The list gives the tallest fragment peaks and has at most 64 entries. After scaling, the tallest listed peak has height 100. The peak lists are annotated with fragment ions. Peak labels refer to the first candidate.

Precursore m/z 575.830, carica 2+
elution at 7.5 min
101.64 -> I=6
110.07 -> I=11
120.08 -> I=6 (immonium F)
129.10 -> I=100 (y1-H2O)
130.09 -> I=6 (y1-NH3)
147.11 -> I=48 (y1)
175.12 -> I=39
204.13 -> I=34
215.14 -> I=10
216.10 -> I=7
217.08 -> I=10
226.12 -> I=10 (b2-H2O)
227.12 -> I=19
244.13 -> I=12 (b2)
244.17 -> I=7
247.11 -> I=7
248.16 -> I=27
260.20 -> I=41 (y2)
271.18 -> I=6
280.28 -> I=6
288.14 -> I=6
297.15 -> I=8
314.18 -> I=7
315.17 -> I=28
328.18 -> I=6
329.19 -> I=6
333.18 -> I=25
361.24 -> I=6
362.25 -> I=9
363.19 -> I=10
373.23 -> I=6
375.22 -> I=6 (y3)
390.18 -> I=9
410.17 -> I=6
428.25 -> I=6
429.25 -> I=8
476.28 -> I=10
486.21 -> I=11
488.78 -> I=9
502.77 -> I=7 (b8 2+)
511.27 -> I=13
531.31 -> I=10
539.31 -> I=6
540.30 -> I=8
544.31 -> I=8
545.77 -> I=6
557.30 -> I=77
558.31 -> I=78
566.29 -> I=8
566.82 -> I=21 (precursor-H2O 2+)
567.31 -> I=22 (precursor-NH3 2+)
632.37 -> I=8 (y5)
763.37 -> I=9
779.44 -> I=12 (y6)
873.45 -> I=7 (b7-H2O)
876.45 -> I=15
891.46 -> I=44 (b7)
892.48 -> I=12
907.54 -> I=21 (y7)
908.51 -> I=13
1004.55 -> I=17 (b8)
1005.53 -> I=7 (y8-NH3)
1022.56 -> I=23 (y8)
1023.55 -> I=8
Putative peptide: KDKFKEDIK (very strong)
Modifications: none
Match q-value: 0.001
Protein match: Shikimate kinase (aroK, Q6M0F1)
Protein positions: 161-169
Taxon: Methanococcus maripaludis
Observed mass: 1149.645 Da
Order not fixed by the main ion series: K5-E6

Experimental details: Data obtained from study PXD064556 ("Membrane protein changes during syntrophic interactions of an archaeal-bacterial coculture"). Species in the dataset: Nitratidesulfovibrio vulgaris str. Hildenborough and Methanococcus maripaludis S2. Sample details: treatment: monoculture; material: whole cells; medium: CCMA medium, anaerobic, 37 °C; time: stationary phase. Proteins were proteolysed with trypsin. The measurements used Orbitrap Exploris 480 as the mass spectrometer and HCD for fragmentation.